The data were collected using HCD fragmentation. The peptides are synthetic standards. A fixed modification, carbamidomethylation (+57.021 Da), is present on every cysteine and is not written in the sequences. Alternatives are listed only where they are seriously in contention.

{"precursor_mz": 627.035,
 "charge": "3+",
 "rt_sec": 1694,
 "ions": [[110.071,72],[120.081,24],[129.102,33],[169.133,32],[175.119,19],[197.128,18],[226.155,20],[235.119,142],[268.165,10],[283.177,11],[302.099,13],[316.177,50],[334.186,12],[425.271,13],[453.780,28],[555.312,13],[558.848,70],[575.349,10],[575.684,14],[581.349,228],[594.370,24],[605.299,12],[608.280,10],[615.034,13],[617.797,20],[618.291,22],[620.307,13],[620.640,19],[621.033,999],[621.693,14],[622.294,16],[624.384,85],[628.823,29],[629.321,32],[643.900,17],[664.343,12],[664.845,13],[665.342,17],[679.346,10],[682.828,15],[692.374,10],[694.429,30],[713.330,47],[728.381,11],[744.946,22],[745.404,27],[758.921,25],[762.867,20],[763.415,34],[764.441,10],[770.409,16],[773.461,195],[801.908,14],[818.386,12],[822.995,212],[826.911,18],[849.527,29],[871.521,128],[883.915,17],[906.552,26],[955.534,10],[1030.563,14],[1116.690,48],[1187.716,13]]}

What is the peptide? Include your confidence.
HPVGTTVAPLGPKPGPVVR, almost certain, 99%

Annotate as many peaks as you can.
  110.07 H immonium
  169.13 int. PV-CO
  175.12 y1
  197.13 int. PV
  226.16 int. PK
  235.12 b2
  268.17 int. VAP
  283.18 int. GPK
  316.18 b3-H2O
  334.19 b3
  425.27 y8++
  453.78 y9++
  555.31 b12-H2O++
  558.85 y11++
  581.35 y18+++
  594.37 y12++
  621.03 precursor-H2O+++
  624.38 y6
  643.90 y13++
  692.37 b7
  694.43 y14++
  744.95 y15++
  745.40 b8-H2O
  763.42 b8
  773.46 y16++
  823.00 y17++
  849.53 y8
  871.52 y18++
  906.55 y9
  955.53 b10-H2O
  1030.56 b11
  1116.69 y11
  1187.72 y12